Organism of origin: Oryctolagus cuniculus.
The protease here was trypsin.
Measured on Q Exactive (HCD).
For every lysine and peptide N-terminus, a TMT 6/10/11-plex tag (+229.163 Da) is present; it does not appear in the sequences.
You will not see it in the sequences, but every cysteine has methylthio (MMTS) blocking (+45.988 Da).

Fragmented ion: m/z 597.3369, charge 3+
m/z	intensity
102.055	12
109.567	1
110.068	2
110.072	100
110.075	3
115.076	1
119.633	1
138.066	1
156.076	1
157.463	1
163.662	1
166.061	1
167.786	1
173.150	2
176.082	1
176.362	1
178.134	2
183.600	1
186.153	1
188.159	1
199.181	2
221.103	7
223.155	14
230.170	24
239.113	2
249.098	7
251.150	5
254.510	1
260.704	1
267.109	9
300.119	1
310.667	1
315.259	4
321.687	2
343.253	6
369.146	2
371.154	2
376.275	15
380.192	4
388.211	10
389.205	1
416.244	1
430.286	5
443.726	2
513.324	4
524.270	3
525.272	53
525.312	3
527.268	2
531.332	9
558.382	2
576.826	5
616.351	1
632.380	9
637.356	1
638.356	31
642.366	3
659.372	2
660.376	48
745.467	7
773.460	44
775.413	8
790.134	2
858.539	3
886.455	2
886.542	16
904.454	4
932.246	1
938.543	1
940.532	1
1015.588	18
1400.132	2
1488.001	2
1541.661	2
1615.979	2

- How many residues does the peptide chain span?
  Peptide length = 11 residues.

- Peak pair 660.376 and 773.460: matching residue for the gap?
  A difference of 113.084 is observed; it matches leucine or isoleucine (L/I), residue mass 113.084.

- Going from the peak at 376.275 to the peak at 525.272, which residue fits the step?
  The difference is 148.997, which corresponds to cysteine (C) with methylthio (MMTS) blocking, residue mass 148.997.

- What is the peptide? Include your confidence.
  LSTELIEHICK 99%

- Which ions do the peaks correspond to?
  immonium E (102.06), immonium H (110.07), internal HI-CO (223.16), cleaved tag (230.17), internal EH-CO (239.11), internal EH-H2O (249.10), internal HI (251.15), internal EH (267.11), a1 (315.26), b1 (343.25), y1 (376.28), internal IEH (380.19), y4(2+) (388.21), b2 (430.29), y5-H2O(2+) (443.73), b3-H2O (513.32), y2 (525.27), b3 (531.33), b8(2+) (576.83), a4 (632.38), y3 (638.36), b4-H2O (642.37), b4 (660.38), a5 (745.47), b5 (773.46), y4 (775.41), b6 (886.54), y5 (904.45), b7 (1015.59)

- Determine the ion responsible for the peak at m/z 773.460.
  The peak at m/z 773.460 is the ion b5, which here means the first 5 residues (LSTEL), charge 1+.

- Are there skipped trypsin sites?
  None.

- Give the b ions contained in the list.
  b1, b2, b3, b4, b5, b6, b7 and b8.